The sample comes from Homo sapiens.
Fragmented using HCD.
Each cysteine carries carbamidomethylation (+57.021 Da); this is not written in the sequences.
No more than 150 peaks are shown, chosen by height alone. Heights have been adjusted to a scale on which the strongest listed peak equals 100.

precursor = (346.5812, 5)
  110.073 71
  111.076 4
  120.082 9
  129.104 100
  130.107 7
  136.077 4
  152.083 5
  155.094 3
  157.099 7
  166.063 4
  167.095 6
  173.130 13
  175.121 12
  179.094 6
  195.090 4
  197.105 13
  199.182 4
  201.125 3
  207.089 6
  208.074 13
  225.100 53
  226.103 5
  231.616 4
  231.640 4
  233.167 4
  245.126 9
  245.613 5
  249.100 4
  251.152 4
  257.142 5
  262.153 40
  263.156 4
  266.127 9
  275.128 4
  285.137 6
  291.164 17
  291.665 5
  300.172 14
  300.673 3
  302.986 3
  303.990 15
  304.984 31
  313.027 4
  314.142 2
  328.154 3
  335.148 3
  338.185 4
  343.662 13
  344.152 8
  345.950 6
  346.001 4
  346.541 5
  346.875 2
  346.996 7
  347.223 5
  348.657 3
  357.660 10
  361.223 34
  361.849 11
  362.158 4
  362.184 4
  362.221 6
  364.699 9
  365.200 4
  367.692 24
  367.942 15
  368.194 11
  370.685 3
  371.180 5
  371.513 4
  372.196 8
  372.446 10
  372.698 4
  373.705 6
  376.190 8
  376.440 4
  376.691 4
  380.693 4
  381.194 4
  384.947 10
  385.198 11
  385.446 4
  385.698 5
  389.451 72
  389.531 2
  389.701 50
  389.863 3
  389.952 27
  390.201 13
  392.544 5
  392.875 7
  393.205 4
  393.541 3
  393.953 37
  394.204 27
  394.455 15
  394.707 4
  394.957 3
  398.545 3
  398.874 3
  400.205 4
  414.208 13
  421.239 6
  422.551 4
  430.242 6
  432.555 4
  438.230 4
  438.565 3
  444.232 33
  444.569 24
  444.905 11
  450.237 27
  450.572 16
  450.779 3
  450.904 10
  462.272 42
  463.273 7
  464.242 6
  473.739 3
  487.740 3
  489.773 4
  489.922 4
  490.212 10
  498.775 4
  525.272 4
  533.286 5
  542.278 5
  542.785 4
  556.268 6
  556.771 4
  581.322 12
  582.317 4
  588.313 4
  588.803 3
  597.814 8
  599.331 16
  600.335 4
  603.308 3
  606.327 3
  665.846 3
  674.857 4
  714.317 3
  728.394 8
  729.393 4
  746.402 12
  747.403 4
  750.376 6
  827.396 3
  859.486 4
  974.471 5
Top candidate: GVSHHQSHLFHTVSR
ID confidence: 0.99
Modified residues: none
Error: +5.3 ppm
Intensity explained: 47%
Source protein: Carbohydrate sulfotransferase 9 (CHST9, Q7L1S5)
Residues the ladder does not order: G1-V2, S3-H4, Q6-S7
Ions assigned: 175.12 y1, 262.15 y2, 361.22 y3, 462.27 y4, 231.64 y4^2, 599.33 y5, 300.17 y5^2, 746.40 y6, 373.71 y6^2, 859.49 y7, 430.24 y7^2, 498.78 y8^2, 606.33 y10^2, 674.86 y11^2, 450.24 y11^3, 157.10 b2, 381.19 b4, 489.92 b13^3, 245.13 y2-NH3, 581.32 y5-H2O, 291.16 y5-H2O^2, 728.39 y6-H2O, 364.70 y6-H2O^2, 421.24 y7-H2O^2, 489.77 y8-H2O^2, 533.29 y9-H2O^2, 597.81 y10-NH3^2, 665.85 y11-H2O^2, 129.10 a2, 173.13 int TV-CO, 197.11 int SH-CO, 201.13 int TV, 207.09 int SH-H2O, 225.10 int SH, 251.15 int HL, 257.14 int FH-CO, 266.13 int HQ, 275.13 int HH, 285.14 int FH, 338.19 int SHL, 344.15 int SHH-H2O, 362.16 int SHH, 110.07 imm(H), 120.08 imm(F), 111.08 imm(H) iso1, 130.11 a2 iso1, 226.10 int SH iso1, 263.16 y2 iso1, 291.67 y5-H2O^2 iso1, 300.67 y5^2 iso1, 365.20 y6-H2O^2 iso1, 450.57 y11^3 iso1, 450.90 y11^3 iso2, 463.27 y4 iso1, 600.34 y5 iso1, 729.39 y6-H2O iso1, 747.40 y6 iso1